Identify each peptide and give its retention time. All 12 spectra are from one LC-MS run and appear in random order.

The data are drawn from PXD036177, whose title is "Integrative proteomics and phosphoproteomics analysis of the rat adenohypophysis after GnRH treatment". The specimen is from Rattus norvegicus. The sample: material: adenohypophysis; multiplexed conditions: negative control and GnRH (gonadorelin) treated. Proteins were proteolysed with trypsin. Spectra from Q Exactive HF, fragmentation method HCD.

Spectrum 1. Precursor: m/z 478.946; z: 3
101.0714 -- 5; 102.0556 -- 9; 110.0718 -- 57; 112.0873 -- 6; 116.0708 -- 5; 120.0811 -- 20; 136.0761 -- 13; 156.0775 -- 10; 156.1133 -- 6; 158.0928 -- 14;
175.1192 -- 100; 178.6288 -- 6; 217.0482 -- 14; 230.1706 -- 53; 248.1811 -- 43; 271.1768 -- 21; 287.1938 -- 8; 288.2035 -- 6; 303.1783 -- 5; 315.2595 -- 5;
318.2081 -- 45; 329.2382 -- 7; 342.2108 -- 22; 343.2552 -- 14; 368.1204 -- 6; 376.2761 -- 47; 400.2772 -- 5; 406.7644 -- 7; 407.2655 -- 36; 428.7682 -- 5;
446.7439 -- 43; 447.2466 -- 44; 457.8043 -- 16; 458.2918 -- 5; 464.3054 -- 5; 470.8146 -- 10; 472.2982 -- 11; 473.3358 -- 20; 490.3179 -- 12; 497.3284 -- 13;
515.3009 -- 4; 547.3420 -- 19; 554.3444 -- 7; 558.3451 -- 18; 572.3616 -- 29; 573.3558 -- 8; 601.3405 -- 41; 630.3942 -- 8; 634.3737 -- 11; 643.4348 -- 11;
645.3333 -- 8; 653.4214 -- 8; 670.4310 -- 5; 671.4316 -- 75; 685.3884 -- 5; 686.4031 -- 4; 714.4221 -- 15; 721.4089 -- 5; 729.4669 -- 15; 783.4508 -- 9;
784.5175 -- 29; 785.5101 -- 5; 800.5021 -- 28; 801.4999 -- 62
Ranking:
1. [TMT6plex]-LEELSSGNK[TMT6plex] (confidence 0.99)
Fragment assignments: immonium E = 102.0556; cleaved tag = 230.1706; a1 = 315.2595; b1 = 343.2552; y1 = 376.2761; b2 = 472.2982; y2 = 490.3179; y3 = 547.3420; b3 = 601.3405; y4 = 634.3737; b4 = 714.4221; y5 = 721.4089; b5-H2O = 783.4508
RT (min): 32.0

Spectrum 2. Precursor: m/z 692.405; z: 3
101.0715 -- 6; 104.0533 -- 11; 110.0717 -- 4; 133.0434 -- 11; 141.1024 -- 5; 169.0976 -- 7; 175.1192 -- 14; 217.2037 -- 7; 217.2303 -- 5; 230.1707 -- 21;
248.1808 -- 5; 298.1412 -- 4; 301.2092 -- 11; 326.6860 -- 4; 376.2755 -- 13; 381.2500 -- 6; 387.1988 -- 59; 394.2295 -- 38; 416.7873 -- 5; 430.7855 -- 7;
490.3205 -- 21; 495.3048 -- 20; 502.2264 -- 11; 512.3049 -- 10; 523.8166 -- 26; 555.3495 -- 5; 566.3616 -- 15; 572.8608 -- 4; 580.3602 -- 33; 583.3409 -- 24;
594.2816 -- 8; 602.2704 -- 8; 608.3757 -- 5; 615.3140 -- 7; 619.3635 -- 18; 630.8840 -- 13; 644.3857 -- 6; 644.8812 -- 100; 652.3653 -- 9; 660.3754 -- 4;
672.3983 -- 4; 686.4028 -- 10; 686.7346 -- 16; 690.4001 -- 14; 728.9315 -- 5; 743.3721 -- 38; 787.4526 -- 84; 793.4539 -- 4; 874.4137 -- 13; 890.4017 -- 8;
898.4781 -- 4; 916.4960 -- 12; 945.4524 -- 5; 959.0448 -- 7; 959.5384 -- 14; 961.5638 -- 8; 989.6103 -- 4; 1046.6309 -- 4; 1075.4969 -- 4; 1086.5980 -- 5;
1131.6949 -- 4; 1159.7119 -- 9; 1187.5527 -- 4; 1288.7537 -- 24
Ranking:
1. [TMT6plex]-K[TMT6plex]SSVEGLEPAENK[TMT6plex] (confidence 0.99)
Fragment assignments: int PA-CO = 141.1024; int PA = 169.0976; cleaved tag = 230.1707; int EPA = 298.1412; y1 = 376.2755; b3²⁺ = 381.2500; y5²⁺ = 394.2295; b4²⁺ = 430.7855; y2 = 490.3205; b5²⁺ = 495.3048; b6²⁺ = 523.8166; b7²⁺ = 580.3602; y3 = 619.3635; b8²⁺ = 644.8812; precursor-H2O³⁺ = 686.4028; precursor-NH3³⁺ = 686.7346; y4 = 690.4001; b10²⁺ = 728.9315; y5 = 787.4526; b11²⁺ = 793.4539; y6-H2O = 898.4781; y6 = 916.4960; b5 = 989.6103; b6 = 1046.6309; y8 = 1086.5980; b7 = 1159.7119; b8 = 1288.7537
Further peaks fit a co-eluting peptide: [TMT6plex]-APGGAC[Carbamidomethyl]M[Oxidation]QNAMQLDPDR (3+, m/z 692.99): y1 = 175.1192; y3 = 387.1988; y4 = 502.2264; b4 = 512.3049; b5 = 583.3409; y5 = 615.3140; b6 = 743.3721; y7 = 874.4137; y8 = 945.4524; y10 = 1187.5527
RT (min): 27.6

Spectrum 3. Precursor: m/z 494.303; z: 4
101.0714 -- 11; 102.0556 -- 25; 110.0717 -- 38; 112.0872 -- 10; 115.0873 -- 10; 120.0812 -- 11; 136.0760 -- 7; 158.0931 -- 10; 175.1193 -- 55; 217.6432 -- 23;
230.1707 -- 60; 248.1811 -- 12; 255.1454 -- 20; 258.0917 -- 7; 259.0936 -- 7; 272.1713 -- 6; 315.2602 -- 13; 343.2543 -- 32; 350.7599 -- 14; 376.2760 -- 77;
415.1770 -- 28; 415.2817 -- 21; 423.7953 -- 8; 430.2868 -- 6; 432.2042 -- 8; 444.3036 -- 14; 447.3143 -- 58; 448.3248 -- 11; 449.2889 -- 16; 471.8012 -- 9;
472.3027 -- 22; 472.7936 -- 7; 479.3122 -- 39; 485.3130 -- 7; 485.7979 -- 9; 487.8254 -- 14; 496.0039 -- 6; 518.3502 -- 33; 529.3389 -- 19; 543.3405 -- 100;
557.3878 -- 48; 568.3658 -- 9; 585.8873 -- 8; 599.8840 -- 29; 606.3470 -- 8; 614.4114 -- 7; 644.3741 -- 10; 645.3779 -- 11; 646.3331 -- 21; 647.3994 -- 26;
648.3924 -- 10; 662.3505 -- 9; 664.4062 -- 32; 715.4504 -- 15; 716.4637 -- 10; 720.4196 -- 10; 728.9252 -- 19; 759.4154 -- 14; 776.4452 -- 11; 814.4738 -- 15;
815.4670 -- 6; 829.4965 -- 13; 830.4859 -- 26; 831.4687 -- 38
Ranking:
1. [TMT6plex]-LK[TMT6plex]EQQLEEAAK[TMT6plex] (confidence 0.99)
Fragment assignments: immonium Q = 101.0714; immonium E = 102.0556; cleaved tag = 230.1707; int EE = 259.0936; a1 = 315.2602; b1 = 343.2543; b2²⁺ = 350.7599; y1 = 376.2760; b3²⁺ = 415.2817; y2-NH3 = 430.2868; y2 = 447.3143; b4²⁺ = 479.3122; y3 = 518.3502; b5²⁺ = 543.3405; b6²⁺ = 599.8840; y4 = 647.3994; b7²⁺ = 664.4062; b8-NH3²⁺ = 720.4196; b8²⁺ = 728.9252; y5-NH3 = 759.4154
RT (min): 30.3

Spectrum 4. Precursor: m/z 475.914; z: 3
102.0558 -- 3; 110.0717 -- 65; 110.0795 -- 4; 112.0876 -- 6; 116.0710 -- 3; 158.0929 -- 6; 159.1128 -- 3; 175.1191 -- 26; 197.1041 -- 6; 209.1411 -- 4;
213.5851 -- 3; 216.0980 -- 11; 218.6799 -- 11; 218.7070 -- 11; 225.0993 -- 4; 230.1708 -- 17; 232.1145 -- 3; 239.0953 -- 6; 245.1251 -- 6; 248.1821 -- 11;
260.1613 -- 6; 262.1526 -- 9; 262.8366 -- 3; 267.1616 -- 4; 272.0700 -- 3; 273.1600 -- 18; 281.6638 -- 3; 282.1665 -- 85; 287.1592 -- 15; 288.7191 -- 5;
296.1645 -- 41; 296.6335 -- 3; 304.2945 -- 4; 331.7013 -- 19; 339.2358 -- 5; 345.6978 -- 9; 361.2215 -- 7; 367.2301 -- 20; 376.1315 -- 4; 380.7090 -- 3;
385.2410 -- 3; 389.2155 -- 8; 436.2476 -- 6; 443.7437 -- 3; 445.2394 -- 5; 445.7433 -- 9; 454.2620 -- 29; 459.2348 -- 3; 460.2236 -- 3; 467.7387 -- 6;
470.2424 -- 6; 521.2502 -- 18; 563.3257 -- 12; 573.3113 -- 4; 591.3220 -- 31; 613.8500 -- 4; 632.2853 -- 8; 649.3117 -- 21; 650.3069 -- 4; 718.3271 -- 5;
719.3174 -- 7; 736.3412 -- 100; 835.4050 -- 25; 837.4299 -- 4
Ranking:
1. [TMT6plex]-HSHVSQC[Carbamidomethyl]VSR (confidence 0.99)
Fragment assignments: immonium H = 110.0717; immonium R-NH3 = 112.0876; y1-NH3 = 158.0929; y1 = 175.1191; int SH-CO = 197.1041; int SQ = 216.0980; int SH = 225.0993; cleaved tag = 230.1708; y2-NH3 = 245.1251; y2 = 262.1526; b3-H2O²⁺ = 287.1592; b3²⁺ = 296.1645; a1 = 339.2358; b4²⁺ = 345.6978; y3 = 361.2215; b1 = 367.2301; int SQC[Carbamidomethyl] = 376.1315; b5²⁺ = 389.2155; b2-H2O = 436.2476; b2 = 454.2620; precursor-NH3³⁺ = 470.2424; y4 = 521.2502; a3 = 563.3257; b3-H2O = 573.3113; b3 = 591.3220; y5-NH3 = 632.2853; y5 = 649.3117; y6-H2O = 718.3271; y6-NH3 = 719.3174; y6 = 736.3412; y7 = 835.4050
RT (min): 5.0

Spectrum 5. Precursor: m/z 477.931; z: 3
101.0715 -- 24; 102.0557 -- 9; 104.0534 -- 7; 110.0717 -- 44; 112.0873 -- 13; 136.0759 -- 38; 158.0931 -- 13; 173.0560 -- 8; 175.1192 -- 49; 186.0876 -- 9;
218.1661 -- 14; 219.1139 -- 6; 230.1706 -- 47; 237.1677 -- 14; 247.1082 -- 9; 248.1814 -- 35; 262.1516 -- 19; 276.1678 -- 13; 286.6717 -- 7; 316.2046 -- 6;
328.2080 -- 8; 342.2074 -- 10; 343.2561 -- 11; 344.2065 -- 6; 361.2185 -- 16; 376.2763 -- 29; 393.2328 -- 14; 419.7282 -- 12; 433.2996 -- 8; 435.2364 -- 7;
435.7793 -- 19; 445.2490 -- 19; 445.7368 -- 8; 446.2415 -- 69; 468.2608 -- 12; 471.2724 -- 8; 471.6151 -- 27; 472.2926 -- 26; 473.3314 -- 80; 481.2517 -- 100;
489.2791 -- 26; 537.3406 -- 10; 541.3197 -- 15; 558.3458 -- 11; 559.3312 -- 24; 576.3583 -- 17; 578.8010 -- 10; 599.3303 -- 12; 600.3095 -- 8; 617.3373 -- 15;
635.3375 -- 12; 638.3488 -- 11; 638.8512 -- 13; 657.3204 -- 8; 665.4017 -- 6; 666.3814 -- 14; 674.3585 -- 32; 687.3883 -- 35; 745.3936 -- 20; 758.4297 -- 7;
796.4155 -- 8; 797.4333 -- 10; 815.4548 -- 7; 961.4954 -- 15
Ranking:
1. [TMT6plex]-LESQAGQQVSR (confidence 0.99)
Fragment assignments: immonium Q = 101.0715; immonium E = 102.0557; immonium R-NH3 = 112.0873; y1-NH3 = 158.0931; y1 = 175.1192; cleaved tag = 230.1706; y2 = 262.1516; b1 = 343.2561; y3 = 361.2185; y4-H2O = 471.2724; b2 = 472.2926; y4 = 489.2791; b3-H2O = 541.3197; b3 = 559.3312; y5-H2O = 599.3303; y5-NH3 = 600.3095; y5 = 617.3373; y6 = 674.3585; b4 = 687.3883; y7 = 745.3936; b5 = 758.4297; b6-H2O = 797.4333; b6 = 815.4548
RT (min): 17.1

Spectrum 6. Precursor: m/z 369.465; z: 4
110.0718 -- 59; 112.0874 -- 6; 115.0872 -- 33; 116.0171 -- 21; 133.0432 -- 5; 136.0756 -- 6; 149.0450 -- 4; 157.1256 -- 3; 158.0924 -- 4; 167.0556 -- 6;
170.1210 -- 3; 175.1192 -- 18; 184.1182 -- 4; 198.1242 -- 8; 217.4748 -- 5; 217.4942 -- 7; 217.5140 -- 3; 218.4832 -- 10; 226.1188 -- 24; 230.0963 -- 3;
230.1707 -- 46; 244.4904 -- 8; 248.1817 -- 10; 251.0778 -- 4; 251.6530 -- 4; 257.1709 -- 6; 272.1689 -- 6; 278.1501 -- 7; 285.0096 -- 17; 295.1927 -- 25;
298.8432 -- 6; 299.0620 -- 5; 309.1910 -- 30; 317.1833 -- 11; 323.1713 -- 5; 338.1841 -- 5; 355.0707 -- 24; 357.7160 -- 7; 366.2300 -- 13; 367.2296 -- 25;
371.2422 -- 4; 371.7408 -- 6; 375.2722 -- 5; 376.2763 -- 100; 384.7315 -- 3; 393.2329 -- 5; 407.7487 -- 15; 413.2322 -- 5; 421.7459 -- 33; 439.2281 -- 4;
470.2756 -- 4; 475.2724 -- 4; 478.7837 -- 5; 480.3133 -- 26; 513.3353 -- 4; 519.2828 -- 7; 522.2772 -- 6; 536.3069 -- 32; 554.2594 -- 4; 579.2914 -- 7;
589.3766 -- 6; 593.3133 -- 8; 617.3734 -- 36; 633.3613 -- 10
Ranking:
1. [TMT6plex]-HLHPQPC[Carbamidomethyl]K[TMT6plex] (confidence 0.99)
Fragment assignments: immonium H = 110.0718; immonium C(cam) = 133.0432; b1²⁺ = 184.1182; int PQ-CO = 198.1242; int PQ = 226.1188; cleaved tag = 230.1707; b3²⁺ = 309.1910; y3²⁺ = 317.1833; int PQP = 323.1713; b4²⁺ = 357.7160; b1 = 367.2296; y1 = 376.2763; b5-NH3²⁺ = 413.2322; b5²⁺ = 421.7459; b6²⁺ = 470.2756; b2 = 480.3133; y2-NH3 = 519.2828; y2 = 536.3069; a3 = 589.3766; b3 = 617.3734; y3 = 633.3613
RT (min): 11.8

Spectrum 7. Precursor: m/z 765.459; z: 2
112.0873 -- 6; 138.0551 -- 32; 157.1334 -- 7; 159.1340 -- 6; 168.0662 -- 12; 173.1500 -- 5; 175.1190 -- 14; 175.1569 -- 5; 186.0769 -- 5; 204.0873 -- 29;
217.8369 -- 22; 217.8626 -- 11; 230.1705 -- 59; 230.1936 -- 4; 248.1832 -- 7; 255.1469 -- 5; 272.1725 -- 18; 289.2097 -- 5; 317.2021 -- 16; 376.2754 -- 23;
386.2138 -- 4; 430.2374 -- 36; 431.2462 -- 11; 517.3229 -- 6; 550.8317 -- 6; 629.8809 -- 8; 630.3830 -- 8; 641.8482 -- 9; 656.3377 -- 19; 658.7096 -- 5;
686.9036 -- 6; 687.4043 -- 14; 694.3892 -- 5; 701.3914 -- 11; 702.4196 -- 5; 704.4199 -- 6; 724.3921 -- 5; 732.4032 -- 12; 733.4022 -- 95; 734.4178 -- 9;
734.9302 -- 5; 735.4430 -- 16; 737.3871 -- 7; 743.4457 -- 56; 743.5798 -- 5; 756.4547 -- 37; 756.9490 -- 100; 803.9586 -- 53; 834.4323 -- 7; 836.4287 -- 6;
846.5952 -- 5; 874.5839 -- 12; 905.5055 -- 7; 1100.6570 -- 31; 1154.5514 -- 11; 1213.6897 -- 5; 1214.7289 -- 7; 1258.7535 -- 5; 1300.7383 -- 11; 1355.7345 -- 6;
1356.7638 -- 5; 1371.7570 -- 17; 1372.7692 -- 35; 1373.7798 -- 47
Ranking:
1. [TMT6plex]-SISK[TMT6plex]PEGTPR (confidence 0.98)
Fragment assignments: immonium R-NH3 = 112.0873; y1 = 175.1190; cleaved tag = 230.1705; y2-NH3 = 255.1469; y2 = 272.1725; a1 = 289.2097; b1 = 317.2021; y4 = 430.2374; b3 = 517.3229; b6²⁺ = 550.8317; b8²⁺ = 629.8809; b8²⁺ M+1 = 630.3830; y6 = 656.3377; precursor-H2O²⁺ = 756.4547; precursor-NH3²⁺ = 756.9490; b4 = 874.5839; b6 = 1100.6570; y9 = 1213.6897; b8 = 1258.7535
RT (min): 19.6

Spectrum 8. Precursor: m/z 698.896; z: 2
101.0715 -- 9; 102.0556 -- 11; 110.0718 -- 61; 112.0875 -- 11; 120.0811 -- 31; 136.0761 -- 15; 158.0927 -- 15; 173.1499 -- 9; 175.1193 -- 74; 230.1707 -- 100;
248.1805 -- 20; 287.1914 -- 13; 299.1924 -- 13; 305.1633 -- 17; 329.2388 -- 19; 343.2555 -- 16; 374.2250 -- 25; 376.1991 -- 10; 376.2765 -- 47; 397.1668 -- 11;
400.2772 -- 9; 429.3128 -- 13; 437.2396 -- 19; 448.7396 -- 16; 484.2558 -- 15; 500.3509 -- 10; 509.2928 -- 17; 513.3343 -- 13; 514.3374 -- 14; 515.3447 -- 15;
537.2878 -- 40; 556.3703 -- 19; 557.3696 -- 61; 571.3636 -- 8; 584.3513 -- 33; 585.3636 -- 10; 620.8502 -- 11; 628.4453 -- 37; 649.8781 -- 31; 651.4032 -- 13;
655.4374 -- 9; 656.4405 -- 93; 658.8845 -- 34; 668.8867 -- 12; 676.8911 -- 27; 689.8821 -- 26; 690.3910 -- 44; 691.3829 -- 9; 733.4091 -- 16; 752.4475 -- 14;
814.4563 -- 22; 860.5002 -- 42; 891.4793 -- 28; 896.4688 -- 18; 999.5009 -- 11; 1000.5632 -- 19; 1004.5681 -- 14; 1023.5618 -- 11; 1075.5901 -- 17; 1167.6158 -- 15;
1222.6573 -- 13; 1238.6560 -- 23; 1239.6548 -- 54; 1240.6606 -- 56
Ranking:
1. [TMT6plex]-GSYPVTGLAFR (confidence 0.99)
Fragment assignments: immonium R-NH3 = 112.0875; immonium F = 120.0811; immonium Y = 136.0761; y1-NH3 = 158.0927; y1 = 175.1193; cleaved tag = 230.1707; b1 = 287.1914; y2-NH3 = 305.1633; b2 = 374.2250; y3-NH3 = 376.1991; a3 = 509.2928; b3 = 537.2878; precursor-H2O²⁺ = 689.8821; b5 = 733.4091; y8 = 860.5002; b7 = 891.4793; b8 = 1004.5681; y9 = 1023.5618; b9 = 1075.5901; b10 = 1222.6573
RT (min): 41.2

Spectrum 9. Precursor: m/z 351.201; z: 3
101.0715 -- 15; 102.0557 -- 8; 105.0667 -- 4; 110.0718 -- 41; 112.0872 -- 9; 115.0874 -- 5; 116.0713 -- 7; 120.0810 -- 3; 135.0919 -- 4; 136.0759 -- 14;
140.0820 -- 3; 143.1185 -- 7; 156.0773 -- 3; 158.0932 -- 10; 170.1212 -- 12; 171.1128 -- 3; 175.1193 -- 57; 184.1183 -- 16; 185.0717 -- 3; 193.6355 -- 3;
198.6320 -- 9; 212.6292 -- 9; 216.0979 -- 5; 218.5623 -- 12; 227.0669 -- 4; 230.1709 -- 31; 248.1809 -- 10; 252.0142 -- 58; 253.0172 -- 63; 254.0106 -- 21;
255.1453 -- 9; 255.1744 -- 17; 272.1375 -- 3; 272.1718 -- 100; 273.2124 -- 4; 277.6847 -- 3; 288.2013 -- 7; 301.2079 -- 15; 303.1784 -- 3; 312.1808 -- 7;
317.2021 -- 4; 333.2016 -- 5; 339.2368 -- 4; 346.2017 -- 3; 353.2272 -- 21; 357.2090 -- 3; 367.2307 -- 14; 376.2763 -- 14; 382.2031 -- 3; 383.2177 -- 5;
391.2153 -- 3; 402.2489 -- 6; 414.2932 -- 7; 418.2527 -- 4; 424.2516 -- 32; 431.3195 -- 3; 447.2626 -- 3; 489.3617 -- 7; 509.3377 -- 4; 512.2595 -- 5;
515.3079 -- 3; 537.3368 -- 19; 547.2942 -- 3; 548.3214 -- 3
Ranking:
1. [TMT6plex]-HGLQDPR (confidence 0.98)
Fragment assignments: immonium Q = 101.0715; immonium H = 110.0718; immonium R-NH3 = 112.0872; int GL-CO = 143.1185; y1-NH3 = 158.0932; int GL = 171.1128; y1 = 175.1193; b1²⁺ = 184.1183; b2²⁺ = 212.6292; cleaved tag = 230.1709; y2-NH3 = 255.1453; y2 = 272.1718; b4²⁺ = 333.2016; a1 = 339.2368; b1 = 367.2307; b5-NH3²⁺ = 382.2031; b2 = 424.2516; a3 = 509.3377; b3 = 537.3368
RT (min): 9.4

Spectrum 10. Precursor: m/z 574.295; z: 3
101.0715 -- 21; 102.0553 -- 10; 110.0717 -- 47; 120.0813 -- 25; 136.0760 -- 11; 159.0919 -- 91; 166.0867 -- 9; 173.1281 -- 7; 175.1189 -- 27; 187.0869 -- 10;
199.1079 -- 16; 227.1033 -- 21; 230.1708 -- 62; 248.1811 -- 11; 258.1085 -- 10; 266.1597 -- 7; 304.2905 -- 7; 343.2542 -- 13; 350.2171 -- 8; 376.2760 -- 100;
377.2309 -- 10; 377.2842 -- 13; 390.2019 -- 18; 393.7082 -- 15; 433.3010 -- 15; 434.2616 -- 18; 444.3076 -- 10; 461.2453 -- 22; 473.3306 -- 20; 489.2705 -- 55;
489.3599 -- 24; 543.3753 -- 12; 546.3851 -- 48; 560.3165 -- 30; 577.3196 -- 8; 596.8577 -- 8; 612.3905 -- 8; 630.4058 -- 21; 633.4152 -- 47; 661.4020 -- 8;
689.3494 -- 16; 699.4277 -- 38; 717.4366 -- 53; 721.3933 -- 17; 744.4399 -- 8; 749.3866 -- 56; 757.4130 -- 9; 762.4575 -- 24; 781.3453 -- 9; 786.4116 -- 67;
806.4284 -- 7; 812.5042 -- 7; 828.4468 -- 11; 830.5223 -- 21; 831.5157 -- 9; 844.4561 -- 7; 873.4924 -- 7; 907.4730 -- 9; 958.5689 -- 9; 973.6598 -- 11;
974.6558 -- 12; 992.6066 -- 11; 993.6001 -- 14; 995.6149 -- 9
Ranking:
1. [TMT6plex]-C[Carbamidomethyl]VPYWPEVGTQR (confidence 0.99)
Fragment assignments: immonium Q = 101.0715; immonium E = 102.0553; immonium Y = 136.0760; immonium W = 159.0919; y1 = 175.1189; cleaved tag = 230.1708; b1 = 390.2019; y7²⁺ = 393.7082; y4 = 461.2453; b2 = 489.2705; y5 = 560.3165; a4 = 721.3933; b4 = 749.3866; y7 = 786.4116
RT (min): 43.4

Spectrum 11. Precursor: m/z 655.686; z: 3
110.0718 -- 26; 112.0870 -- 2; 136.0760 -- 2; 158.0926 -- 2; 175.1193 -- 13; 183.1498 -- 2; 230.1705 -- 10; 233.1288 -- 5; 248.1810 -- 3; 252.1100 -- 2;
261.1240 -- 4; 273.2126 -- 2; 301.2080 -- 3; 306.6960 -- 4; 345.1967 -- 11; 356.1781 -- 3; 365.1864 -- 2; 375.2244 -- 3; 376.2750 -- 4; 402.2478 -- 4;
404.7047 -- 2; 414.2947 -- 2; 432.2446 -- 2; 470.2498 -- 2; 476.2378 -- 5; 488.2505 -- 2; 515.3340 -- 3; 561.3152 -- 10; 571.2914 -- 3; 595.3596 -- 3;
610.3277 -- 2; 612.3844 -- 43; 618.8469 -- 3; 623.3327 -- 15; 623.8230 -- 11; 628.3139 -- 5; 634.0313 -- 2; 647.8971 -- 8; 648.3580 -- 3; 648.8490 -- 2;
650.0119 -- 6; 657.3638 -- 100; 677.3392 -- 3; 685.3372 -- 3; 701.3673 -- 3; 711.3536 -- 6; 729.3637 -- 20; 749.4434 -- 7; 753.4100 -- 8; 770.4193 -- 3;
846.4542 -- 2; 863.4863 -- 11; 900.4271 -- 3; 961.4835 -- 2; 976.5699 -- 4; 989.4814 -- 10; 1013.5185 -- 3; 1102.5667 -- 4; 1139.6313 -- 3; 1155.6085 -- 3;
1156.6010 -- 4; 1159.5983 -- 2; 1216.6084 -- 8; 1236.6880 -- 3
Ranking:
1. [TMT6plex]-DPEGTPYINHPIGVAR (confidence 0.99)
Fragment assignments: immonium H = 110.0718; immonium R-NH3 = 112.0870; immonium Y = 136.0760; y1-NH3 = 158.0926; y1 = 175.1193; cleaved tag = 230.1705; int PY-CO = 233.1288; int NH = 252.1100; int PY = 261.1240; y6²⁺ = 306.6960; b1 = 345.1967; y7²⁺ = 375.2244; y4 = 402.2478; y8²⁺ = 432.2446; int PYIN = 488.2505; y5 = 515.3340; b3 = 571.2914; y6-NH3 = 595.3596; y11-NH3²⁺ = 610.3277; y6 = 612.3844; y11²⁺ = 618.8469; b4 = 628.3139; precursor-NH3³⁺ = 650.0119; b10²⁺ = 677.3392; a5 = 701.3673; b5-H2O = 711.3536; b5 = 729.3637; y7 = 749.4434; y8-NH3 = 846.4542; y8 = 863.4863; a7 = 961.4835; y9 = 976.5699; b7 = 989.4814; b8 = 1102.5667; y10 = 1139.6313; b9 = 1216.6084; y11 = 1236.6880
RT (min): 30.2

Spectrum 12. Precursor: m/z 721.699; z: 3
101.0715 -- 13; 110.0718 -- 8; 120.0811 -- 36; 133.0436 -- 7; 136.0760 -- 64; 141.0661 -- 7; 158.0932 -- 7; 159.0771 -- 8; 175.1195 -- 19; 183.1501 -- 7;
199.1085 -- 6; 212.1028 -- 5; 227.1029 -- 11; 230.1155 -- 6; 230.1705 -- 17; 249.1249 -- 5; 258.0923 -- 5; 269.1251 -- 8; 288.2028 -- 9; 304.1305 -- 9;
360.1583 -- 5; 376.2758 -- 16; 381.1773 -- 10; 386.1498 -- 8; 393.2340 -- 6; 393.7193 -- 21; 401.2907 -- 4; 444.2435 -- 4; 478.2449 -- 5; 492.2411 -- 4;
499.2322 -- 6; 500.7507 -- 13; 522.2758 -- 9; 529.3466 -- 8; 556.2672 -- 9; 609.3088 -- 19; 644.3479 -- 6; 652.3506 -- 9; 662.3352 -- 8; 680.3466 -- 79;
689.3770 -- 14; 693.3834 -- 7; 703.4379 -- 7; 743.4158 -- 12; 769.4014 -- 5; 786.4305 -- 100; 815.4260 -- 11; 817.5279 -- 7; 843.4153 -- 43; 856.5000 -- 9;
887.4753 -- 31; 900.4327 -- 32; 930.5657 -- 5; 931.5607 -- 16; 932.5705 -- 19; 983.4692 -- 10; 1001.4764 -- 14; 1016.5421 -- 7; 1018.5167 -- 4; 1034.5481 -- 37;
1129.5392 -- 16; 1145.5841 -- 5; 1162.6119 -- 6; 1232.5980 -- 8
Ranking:
1. [TMT6plex]-YESAYGTQFTPC[Carbamidomethyl]QLLR (confidence 0.99)
Fragment assignments: immonium Q = 101.0715; immonium F = 120.0811; immonium C(cam) = 133.0436; immonium Y = 136.0760; int SA-H2O = 141.0661; y1-NH3 = 158.0932; int SA = 159.0771; y1 = 175.1195; int TP = 199.1085; int TQ-H2O = 212.1028; int TQ = 230.1155; cleaved tag = 230.1705; int FT = 249.1249; int PC[Carbamidomethyl] = 258.0923; y2 = 288.2028; int PC[Carbamidomethyl]Q = 386.1498; b1 = 393.2340; y6²⁺ = 393.7193; y3 = 401.2907; y7²⁺ = 444.2435; int PC[Carbamidomethyl]QL = 499.2322; b2 = 522.2758; y4 = 529.3466; b3 = 609.3088; a4 = 652.3506; b4-H2O = 662.3352; b4 = 680.3466; y5 = 689.3770; y6-NH3 = 769.4014; y6 = 786.4305; b5 = 843.4153; y7 = 887.4753; b6 = 900.4327; b7-H2O = 983.4692; b7 = 1001.4764; y8-H2O = 1016.5421; y8 = 1034.5481; b8 = 1129.5392; y9-NH3 = 1145.5841; y9 = 1162.6119
RT (min): 46.6